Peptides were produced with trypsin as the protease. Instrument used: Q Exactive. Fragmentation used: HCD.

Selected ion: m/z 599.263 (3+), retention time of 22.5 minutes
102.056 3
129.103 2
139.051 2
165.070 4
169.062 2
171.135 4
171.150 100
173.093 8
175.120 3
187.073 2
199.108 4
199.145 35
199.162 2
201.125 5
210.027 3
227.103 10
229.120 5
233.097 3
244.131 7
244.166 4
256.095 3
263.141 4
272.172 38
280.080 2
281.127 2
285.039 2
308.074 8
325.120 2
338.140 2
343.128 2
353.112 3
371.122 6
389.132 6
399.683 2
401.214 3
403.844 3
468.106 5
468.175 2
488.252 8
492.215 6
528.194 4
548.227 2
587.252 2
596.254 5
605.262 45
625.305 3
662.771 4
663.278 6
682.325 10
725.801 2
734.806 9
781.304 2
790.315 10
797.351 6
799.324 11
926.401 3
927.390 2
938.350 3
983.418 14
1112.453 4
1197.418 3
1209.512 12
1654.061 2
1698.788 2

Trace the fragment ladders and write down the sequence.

Given a precursor m/z of 599.263 and a charge of 3+, the neutral mass equals 1794.767 Da.

Starting from water plus a proton (19.018), the y series reads from the C-terminus:
y1 175.120: +156.102 = R
y2 272.172: +97.052 = P
y3 401.214: +129.042 = E
y4 488.252: +87.038 = S
y5 625.305: +137.053 = H
y6 682.325: +57.020 = G
y7 797.351: +115.026 = D
y8 926.401: +129.050 = E
y9 983.418: +57.017 = G
y10 1112.453: +129.035 = E
y11 1209.512: +97.059 = P
The whole peptide (MH+) lies 586.26 above the last y ion, matching a stretch that the mass alone does not identify

Partial sequence: <gap 586.26>PEGEDGHSEPR.

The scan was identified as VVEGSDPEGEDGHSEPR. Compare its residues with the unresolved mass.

The gap of 586.26 is VVEGSD, calculated 586.260.
Peptide mass: 1794.766 Da (calculated).

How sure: high
Matched peaks:
ion	m/z
y1	175.120
y2	272.172
y3	401.214
y4	488.252
y5	625.305
y6	682.325
y7	797.351
y8	926.401
y9	983.418
y9(2+)	492.215
y10	1112.453
y11	1209.512
y11(2+)	605.262
y12(2+)	662.771
y14(2+)	734.806
y15(2+)	799.324
b2	199.145
y10-NH3(2+)	548.227
y11-H2O(2+)	596.254
y14-H2O(2+)	725.801
y15-H2O(2+)	790.315
a2	171.150
EG-H2O internal	169.062
EG internal	187.073
PE-CO internal	199.108
VE-CO internal	201.125
PE internal	227.103
VE internal	229.120
EGSD internal	389.132
PEGED internal	528.194
E immonium	102.056
y12(2+) 13C	663.278